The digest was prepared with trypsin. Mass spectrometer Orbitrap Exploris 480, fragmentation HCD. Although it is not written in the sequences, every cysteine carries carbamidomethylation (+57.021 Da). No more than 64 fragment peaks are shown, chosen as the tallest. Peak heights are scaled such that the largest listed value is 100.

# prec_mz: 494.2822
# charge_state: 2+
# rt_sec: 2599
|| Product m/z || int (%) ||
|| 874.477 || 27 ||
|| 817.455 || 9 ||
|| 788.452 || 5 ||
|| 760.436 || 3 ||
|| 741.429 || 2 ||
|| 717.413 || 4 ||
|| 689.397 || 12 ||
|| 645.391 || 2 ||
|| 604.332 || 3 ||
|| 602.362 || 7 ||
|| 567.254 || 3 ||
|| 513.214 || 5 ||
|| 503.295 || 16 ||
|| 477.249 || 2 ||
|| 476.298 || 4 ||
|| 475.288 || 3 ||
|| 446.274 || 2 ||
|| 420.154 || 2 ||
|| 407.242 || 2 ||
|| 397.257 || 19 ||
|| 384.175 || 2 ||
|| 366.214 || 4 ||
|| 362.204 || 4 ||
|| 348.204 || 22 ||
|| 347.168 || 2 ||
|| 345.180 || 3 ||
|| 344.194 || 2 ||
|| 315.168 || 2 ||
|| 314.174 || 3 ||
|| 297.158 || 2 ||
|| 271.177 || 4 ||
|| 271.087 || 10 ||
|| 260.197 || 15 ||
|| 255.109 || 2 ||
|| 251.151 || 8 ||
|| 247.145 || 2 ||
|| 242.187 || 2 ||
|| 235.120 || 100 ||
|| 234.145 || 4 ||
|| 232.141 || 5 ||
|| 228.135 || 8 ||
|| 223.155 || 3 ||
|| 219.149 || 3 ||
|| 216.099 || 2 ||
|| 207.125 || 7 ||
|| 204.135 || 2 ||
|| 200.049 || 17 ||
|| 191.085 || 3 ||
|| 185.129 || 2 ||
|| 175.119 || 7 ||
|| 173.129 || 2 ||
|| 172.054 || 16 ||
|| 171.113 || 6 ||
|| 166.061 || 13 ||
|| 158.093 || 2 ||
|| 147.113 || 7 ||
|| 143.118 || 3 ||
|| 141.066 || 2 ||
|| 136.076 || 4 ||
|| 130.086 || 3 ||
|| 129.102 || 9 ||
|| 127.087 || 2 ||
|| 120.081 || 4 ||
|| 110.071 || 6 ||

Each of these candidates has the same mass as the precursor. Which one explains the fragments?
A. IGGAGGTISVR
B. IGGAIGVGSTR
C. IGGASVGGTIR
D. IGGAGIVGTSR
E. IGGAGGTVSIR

Answer: C (IGGASVGGTIR). The counts of b and y ions that match are 7 for A, 7 for B, 10 for C, 7 for D and 7 for E.

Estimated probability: 99%
Matched peaks:
  874.477 y10
  503.295 y5
  689.397 y7
  817.455 y9
  228.135 b3
  175.119 y1
  602.362 y6
  171.113 b2
  271.177 y2-NH3
  760.436 y8
  143.118 a2
  158.093 y1-NH3
  446.274 y4
  216.099 internal GAS
  315.168 internal GASV